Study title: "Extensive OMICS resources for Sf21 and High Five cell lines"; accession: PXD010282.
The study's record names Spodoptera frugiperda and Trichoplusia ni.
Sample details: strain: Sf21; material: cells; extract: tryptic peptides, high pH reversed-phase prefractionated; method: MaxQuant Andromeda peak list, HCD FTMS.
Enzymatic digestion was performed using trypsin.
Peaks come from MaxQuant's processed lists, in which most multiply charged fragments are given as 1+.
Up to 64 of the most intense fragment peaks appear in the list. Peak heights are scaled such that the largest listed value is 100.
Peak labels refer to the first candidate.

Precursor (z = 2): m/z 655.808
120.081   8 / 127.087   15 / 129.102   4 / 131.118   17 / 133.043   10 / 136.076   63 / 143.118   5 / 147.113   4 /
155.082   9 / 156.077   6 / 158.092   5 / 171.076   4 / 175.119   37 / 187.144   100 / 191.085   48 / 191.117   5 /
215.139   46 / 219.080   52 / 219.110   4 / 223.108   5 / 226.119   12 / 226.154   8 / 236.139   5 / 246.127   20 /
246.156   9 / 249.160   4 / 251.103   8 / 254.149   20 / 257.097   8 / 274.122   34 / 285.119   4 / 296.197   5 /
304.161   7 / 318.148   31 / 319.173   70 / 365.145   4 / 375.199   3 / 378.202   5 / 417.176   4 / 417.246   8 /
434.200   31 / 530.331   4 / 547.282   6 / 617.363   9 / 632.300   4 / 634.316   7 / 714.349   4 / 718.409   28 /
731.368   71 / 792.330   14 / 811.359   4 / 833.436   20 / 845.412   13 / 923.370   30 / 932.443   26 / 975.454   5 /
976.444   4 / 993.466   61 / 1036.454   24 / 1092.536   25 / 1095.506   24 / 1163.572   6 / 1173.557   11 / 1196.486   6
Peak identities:
  133.043 imm(C(cam))
  155.082 b2-CH4SO
  158.092 y1-NH3
  175.119 y1
  191.085 a2
  219.080 b2
  254.149 b3-CH4SO
  304.161 y2
  318.148 b3
  417.246 y3
  530.331 y4
  617.363 y5
  718.409 y6
  833.436 y7
  975.454 y8-H2O
  976.444 y8-NH3
  993.466 y8
  1092.536 y9
  1163.572 y10
Match: M(+15.99)AVC(+57.02)DTSIIER
Probability correct: 99%
Formula: C52H91N15O20S2
Intensity explained: 34%
Bond coverage: 10 of 10